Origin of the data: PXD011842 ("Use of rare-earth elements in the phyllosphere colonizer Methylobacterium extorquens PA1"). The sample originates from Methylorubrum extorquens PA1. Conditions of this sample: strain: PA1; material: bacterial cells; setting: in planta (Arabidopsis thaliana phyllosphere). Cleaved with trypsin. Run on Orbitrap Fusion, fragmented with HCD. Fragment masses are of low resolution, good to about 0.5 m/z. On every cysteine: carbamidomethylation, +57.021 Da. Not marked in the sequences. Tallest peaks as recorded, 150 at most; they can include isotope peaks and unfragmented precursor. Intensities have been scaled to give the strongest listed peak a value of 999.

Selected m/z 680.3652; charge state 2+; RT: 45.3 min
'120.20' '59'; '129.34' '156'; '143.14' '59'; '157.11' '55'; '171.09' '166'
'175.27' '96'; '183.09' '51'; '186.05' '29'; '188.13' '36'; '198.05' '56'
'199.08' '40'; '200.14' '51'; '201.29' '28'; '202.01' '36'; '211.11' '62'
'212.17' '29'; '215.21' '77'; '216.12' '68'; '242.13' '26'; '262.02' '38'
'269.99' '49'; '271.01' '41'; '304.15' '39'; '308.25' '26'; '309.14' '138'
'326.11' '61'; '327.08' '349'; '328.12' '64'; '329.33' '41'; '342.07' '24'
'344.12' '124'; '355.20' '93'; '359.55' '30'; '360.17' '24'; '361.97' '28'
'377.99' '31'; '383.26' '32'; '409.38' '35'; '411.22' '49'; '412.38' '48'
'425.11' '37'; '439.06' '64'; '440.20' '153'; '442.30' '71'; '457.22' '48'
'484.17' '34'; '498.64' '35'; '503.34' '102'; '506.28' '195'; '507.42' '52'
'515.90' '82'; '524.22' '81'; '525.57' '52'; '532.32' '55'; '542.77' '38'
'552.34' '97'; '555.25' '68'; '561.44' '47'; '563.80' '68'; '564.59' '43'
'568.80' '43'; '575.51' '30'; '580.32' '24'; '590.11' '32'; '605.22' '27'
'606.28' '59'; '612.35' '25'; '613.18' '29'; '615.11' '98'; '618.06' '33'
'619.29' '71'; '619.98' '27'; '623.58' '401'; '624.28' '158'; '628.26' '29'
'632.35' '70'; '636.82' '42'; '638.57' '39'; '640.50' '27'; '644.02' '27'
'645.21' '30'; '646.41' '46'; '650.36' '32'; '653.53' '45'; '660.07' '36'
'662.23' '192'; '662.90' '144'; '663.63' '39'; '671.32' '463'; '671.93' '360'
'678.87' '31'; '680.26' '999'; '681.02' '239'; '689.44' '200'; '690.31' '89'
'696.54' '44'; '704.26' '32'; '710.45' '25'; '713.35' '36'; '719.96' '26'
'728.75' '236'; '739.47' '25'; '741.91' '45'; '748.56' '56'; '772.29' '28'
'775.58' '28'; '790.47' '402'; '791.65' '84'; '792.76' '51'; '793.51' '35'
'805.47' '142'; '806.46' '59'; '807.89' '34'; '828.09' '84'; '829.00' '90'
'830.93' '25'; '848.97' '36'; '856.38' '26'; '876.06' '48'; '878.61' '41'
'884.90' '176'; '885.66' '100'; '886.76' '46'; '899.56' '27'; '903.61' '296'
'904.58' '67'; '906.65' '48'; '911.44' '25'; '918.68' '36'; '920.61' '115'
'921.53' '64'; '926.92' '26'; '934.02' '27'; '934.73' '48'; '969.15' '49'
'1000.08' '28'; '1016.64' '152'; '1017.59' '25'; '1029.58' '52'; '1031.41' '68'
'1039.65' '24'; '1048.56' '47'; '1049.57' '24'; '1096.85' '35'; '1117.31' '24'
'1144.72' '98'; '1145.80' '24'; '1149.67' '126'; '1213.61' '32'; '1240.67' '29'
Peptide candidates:
  QSQLLTGELQSR: very high
Modified residues: none
Molecular formula: C56H98N18O21
Mass error: +0.3 ppm
Explained intensity: 24%
Precursor neutral mass: 1358.716 Da
Annotated peaks: 671.32 -> precursor-H2O^2+, 790.47 -> y7, 903.61 -> y8, 689.44 -> y6, 440.20 -> b4-NH3, 1016.64 -> y9, 344.12 -> b3, 503.34 -> y4, 1144.72 -> y10, 552.34 -> b5-H2O, 175.27 -> y1, 690.31 -> y6 isotope, 791.65 -> y7 isotope, 632.35 -> y5, 216.12 -> b2, 904.58 -> y8 isotope, 326.11 -> b3-H2O, 198.05 -> b2-H2O, 457.22 -> b4, 188.13 -> a2, 1017.59 -> y9 isotope, 710.45 -> b7-H2O, 1145.80 -> y10 isotope